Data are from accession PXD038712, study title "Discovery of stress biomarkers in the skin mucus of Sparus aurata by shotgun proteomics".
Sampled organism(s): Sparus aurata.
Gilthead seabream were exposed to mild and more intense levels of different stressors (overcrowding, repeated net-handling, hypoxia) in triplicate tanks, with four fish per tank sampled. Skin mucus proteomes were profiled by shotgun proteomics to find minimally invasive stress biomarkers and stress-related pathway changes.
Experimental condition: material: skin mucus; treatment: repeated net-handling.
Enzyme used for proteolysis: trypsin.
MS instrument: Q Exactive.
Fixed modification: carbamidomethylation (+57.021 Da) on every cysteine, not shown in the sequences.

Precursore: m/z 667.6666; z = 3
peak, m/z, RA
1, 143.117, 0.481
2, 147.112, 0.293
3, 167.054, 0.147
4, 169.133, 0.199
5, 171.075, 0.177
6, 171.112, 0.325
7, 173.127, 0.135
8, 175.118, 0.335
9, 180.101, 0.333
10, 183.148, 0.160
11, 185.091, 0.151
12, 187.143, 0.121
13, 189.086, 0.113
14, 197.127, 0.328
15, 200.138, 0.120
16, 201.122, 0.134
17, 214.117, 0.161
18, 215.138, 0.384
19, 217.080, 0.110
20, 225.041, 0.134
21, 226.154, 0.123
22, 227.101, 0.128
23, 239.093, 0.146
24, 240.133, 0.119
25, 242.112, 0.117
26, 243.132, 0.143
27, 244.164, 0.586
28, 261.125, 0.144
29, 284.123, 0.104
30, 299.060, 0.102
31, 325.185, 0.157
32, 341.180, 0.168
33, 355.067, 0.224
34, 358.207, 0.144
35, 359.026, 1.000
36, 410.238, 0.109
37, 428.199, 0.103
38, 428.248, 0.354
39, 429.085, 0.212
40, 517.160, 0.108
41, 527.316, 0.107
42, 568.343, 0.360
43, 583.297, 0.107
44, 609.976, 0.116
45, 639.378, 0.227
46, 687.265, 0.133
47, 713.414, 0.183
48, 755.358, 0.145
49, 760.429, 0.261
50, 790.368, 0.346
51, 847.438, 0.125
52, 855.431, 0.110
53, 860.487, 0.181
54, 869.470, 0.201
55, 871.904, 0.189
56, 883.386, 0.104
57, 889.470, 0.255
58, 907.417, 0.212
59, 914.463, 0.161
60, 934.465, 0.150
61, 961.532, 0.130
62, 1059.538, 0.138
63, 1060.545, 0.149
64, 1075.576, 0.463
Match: DTLHEKFPDATEDELLK
Confidence: 0.55
Could also be: n/a
Measured neutral mass: 1999.978 Da
Peaks accounted for: [(147.11, "y1"), (187.14, "y3^2+"), (189.09, "a2"), (217.08, "b2"), (847.44, "y7"), (934.47, "y16-H2O^2+")]
Looks chimeric with: IM(ox)NTFSVVPSPK, 2+, precursor 668.36. Ions: y2 244.16, b2 261.13, y4 428.25, y5 527.32, y8 860.49, y9 961.53, y10 1075.58